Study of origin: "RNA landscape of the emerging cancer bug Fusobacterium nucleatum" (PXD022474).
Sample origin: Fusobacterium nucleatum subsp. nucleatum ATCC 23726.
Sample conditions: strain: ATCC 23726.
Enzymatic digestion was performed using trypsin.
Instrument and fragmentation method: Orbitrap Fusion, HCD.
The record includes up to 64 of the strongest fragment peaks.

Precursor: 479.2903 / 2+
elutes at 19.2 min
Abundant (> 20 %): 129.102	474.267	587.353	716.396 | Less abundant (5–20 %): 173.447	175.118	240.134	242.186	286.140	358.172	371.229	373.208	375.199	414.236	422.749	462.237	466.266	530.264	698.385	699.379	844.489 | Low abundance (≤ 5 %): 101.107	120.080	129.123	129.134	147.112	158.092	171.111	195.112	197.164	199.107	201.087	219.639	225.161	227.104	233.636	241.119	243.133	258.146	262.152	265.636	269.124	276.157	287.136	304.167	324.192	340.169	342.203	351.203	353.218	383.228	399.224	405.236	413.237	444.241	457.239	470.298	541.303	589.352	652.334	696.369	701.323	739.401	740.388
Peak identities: 175.118 [y1+], 375.199 [y3+], 474.267 [y4+], 587.353 [y5+], 716.396 [y6+], 844.489 [y7+], 422.749 [y7++], 242.186 [b2+], 371.229 [b3+], 158.092 [y1-NH3+], 287.136 [y2-NH3+], 358.172 [y3-NH3+], 457.239 [y4-NH3+], 698.385 [y6-H2O+], 414.236 [y7-NH3++], 225.161 [b2-NH3+], 353.218 [b3-H2O+], 383.228 [b7-H2O++], 201.087 [internal-AE], 240.134 [internal-KE-H2O], 243.133 [internal-EI], 258.146 [internal-KE], 324.192 [internal-EIV-H2O], 342.203 [internal-EIV], 413.237 [internal-EIVA], 470.298 [internal-KEIV], 101.107 [imm. K]
Peptide: IKEIVAER
Confidence in the match: 0.99
Chemical formula: C42H76N12O13; Mass error: +0.6 ppm; Intensity explained: 59%; Taxon: Fusobacterium nucleatum; Precursor neutral mass: 956.566 Da